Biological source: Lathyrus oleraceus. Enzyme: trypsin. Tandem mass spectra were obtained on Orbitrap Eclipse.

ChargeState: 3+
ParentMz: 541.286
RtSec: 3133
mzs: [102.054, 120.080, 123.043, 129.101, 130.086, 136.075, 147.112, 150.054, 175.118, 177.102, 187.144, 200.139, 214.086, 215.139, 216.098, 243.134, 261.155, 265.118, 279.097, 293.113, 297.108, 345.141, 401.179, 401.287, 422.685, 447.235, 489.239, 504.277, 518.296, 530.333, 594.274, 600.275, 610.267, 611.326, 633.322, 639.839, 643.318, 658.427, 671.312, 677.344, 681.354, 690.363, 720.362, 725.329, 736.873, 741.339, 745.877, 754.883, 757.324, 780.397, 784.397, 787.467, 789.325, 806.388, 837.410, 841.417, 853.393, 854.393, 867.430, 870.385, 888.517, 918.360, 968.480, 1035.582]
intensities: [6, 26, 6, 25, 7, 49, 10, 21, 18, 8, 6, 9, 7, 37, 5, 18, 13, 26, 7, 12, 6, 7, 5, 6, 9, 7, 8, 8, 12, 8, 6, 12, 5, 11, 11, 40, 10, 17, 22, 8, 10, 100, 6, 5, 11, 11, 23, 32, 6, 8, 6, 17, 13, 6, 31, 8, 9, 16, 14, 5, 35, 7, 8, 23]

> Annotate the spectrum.
175.118 y1 +R | 401.287 y3 +II | 530.333 y4 +E | 658.427 y5 +K | 787.467 y6 +E | 888.517 y7 +T | 1035.582 y8 +F | 518.296 y8(2+) | 611.326 y10(2+) +GE | 639.839 y11(2+) +G | 690.363 y12(2+) +T | 754.883 y13(2+) +E | 243.134 b2 +IE | 681.354 y12-H2O(2+) | 745.877 y13-H2O(2+) | 215.139 a2 | 216.098 internal TGG | 345.141 internal ETGG | 102.054 Imm-E | 120.080 Imm-F

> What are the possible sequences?
1) IETGGEFTEKEIIR (99%)

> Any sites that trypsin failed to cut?
The number of missed sites is 1: after K10.